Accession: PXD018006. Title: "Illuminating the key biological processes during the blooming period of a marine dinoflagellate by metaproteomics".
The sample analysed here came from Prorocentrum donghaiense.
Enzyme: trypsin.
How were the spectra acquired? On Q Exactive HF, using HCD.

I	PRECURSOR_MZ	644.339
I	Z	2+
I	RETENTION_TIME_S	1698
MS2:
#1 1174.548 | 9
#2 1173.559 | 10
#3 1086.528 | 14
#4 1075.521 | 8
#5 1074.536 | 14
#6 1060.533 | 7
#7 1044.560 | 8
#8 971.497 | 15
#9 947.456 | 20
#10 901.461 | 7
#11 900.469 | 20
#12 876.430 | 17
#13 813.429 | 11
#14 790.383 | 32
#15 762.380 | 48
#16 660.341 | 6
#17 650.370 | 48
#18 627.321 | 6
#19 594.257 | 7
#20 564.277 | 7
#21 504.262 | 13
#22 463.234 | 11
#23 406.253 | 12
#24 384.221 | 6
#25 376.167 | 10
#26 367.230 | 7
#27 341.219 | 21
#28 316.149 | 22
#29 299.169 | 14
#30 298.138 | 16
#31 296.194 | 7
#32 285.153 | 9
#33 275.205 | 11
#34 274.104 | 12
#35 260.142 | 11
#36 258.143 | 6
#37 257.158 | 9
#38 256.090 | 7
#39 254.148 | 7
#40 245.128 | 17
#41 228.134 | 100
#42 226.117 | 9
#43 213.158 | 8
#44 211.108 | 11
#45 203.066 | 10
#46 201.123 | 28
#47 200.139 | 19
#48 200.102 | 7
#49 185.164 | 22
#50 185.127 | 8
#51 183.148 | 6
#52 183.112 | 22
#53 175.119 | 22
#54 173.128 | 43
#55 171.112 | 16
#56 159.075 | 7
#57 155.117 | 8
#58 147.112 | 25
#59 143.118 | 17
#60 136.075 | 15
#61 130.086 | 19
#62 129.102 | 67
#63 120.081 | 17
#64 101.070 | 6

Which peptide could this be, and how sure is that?
LNIANPTTGMQK
How sure: 0.99

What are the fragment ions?
101.070 -> imm(Q) | 129.102 -> y1-H2O | 130.086 -> y1-NH3 | 147.112 -> y1 | 200.139 -> a2 | 211.108 -> b2-NH3 | 228.134 -> b2 | 257.158 -> y2-H2O | 258.143 -> y2-NH3 | 299.169 -> internal-NIA | 341.219 -> b3 | 463.234 -> y4 | 564.277 -> y5 | 762.380 -> y7 | 876.430 -> y8 | 947.456 -> y9 | 1060.533 -> y10

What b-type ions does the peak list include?
b2 and b3.

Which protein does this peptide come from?
40S ribosomal protein S6 (PCOR1329_LOCUS43724, A0ABN9TZ32, Prorocentrum cordatum), residues 3 to 14 (shared; other genes: 3).